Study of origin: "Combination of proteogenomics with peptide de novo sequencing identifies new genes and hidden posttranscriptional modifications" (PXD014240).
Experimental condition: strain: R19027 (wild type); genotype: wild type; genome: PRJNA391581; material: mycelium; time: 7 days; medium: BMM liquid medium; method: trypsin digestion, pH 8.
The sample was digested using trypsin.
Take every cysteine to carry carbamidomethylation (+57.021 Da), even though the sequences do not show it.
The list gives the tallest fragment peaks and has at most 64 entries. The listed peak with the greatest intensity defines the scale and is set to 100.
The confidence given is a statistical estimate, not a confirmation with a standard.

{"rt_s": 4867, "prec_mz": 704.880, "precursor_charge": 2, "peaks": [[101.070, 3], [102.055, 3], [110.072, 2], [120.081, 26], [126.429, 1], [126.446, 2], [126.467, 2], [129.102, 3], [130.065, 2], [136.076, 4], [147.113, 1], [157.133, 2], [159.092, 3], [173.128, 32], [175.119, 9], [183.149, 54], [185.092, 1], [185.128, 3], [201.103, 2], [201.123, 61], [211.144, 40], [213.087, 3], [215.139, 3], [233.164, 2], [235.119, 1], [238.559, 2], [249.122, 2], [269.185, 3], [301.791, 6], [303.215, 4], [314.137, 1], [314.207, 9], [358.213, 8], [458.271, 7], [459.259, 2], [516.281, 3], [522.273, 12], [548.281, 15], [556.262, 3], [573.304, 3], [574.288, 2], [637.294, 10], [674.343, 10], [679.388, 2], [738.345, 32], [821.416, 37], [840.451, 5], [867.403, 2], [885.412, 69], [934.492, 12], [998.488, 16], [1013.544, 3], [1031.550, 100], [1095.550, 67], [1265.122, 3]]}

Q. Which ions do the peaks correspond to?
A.
y1: 175.119
y4: 522.273
y5: 637.294
y6: 738.345
y7: 885.412
y8: 998.488
y9: 1095.550
y9++: 548.281
b2: 201.123
b3: 314.207
y4-CH4SO: 458.271
y6-CH4SO: 674.343
y7-CH4SO: 821.416
y7-H2O: 867.403
y9-CH4SO: 1031.550
y9-CH4SO++: 516.281
a2: 173.128
int IP-CO: 183.149
int IP: 211.144
int FT: 249.122
int PLF: 358.213
int PLFT: 459.259
int PLFTD: 574.288
immonium F: 120.081

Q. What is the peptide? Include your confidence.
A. SLIPLFTDSIM[Oxidation]R
Posterior probability: 99%